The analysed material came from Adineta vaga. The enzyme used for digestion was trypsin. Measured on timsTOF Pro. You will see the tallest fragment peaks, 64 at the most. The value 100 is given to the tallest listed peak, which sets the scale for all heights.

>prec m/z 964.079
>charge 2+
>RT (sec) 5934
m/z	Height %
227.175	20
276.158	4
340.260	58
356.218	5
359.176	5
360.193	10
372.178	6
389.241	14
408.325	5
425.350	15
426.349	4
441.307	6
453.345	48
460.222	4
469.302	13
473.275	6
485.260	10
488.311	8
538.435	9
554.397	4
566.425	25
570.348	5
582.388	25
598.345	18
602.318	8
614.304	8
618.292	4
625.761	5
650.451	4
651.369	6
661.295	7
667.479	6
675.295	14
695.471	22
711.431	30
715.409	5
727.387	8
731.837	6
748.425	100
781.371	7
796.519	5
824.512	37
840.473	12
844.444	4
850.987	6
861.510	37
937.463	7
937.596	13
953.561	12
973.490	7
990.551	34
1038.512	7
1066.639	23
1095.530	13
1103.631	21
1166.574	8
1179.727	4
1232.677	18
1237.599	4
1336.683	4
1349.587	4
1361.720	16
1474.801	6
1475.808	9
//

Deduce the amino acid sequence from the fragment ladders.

Precursor m/z 964.079, charge 2+, neutral mass 1926.143 Da.

y ladder from the C-terminus, baseline water + proton = 19.018:
y2 276.158: +257.140 = maybe E + K, or R + T; order not shown
y3 389.241: +113.083 = L/I
y4 488.311: +99.070 = V
y5 651.369: +163.058 = Y
y6 748.425: +97.056 = P
y7 861.510: +113.085 = L/I
y8 990.551: +129.041 = E
y9 1103.631: +113.080 = L/I
y10 1232.677: +129.046 = E
y11 1361.720: +129.043 = E
y12 1474.801: +113.081 = L/I
The gap from the last y ion to the whole peptide (MH+) is 452.35, which corresponds to a gap that this step does not resolve

With a proton (1.007) as the starting point, the b ladder from the N-terminus reads:
b2 227.175: +226.168 = perhaps L/I + L/I
b3 340.260: +113.085 = L/I
b4 453.345: +113.085 = L/I
b5 566.425: +113.080 = L/I
b6 695.471: +129.046 = E
b7 824.512: +129.041 = E
b8 937.596: +113.084 = L/I
b9 1066.639: +129.043 = E
b10 1179.727: +113.088 = L/I

That gives <226.168>LLLEELELPYVL<257.140>; these steps do not settle the rest. Mass does not tell L from I, so L stands for either.

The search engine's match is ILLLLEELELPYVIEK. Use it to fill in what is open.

Gap 226.168 -> IL (226.168)
Gap 257.140 -> EK (257.138)
The peptide's calculated mass is 1926.133 Da.

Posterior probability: 0.99
Annotated peaks:
- 227.175: b2
- 276.158: y2
- 340.260: b3
- 356.218: internal LLE
- 360.193: internal PYV
- 372.178: internal LEE
- 389.241: y3
- 425.350: a4
- 453.345: b4
- 469.302: internal LLLE
- 473.275: internal LPYV
- 485.260: internal LLEE
- 488.311: y4
- 538.435: a5
- 566.425: b5
- 602.318: internal PYVIE
- 651.369: y5
- 667.479: a6
- 695.471: b6
- 748.425: y6
- 796.519: a7
- 824.512: b7
- 850.987: y14(2+)
- 861.510: y7
- 937.596: b8
- 990.551: y8
- 1066.639: b9
- 1103.631: y9
- 1179.727: b10
- 1232.677: y10
- 1361.720: y11
- 1474.801: y12
- 1475.808: y12+i